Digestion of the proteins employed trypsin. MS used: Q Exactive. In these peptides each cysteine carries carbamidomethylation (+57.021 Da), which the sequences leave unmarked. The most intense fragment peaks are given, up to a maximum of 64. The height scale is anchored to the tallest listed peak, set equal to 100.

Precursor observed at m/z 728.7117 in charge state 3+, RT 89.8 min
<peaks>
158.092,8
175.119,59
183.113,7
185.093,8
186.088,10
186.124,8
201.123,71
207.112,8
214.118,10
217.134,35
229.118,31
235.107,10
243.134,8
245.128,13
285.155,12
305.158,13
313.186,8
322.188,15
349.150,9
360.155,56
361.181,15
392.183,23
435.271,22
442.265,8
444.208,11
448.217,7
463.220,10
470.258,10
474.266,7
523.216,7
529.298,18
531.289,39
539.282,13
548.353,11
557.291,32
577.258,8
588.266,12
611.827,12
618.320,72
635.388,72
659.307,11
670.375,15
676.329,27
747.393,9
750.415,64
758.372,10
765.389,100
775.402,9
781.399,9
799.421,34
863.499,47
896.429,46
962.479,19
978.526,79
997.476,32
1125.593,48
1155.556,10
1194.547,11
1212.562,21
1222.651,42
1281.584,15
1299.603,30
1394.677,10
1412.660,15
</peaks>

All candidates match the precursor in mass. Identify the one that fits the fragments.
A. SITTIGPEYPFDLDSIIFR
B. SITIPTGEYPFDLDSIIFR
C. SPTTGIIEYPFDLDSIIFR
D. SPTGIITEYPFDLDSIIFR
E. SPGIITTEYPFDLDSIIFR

C
Matches (b and y ions) = 15 for A, 15 for B, 17 for C, 15 for D and 15 for E.

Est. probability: 99%
Peak identities:
- y1-NH3, 158.092
- y1, 175.119
- SI-H2O internal, 183.113
- b2, 185.093
- SI internal, 201.123
- PF-CO internal, 217.134
- IE internal, 243.134
- PF internal, 245.128
- y2-NH3, 305.158
- y2, 322.188
- PFD internal, 360.155
- y3, 435.271
- b5, 444.208
- PTTGI internal, 470.258
- YPFD internal, 523.216
- a6, 529.298
- b6-H2O, 539.282
- y4, 548.353
- b6, 557.291
- PFDLD internal, 588.266
- y10++, 611.827
- y5, 635.388
- b7, 670.375
- y6, 750.415
- b8, 799.421
- y7, 863.499
- b9, 962.479
- y8, 978.526
- y9, 1125.593
- y10, 1222.651
Another precursor seems to contribute: DLYANVVLSGGTTMFSGIADR [z=3] - b2 229.118, y3 361.181, b3 392.183, b4 463.220, y4 474.266, y5 531.289, b5 577.258, y6 618.320, b6 676.329, y7 765.389, b7 775.402, y8 896.429, y9 997.476, y12 1212.562, y13 1299.603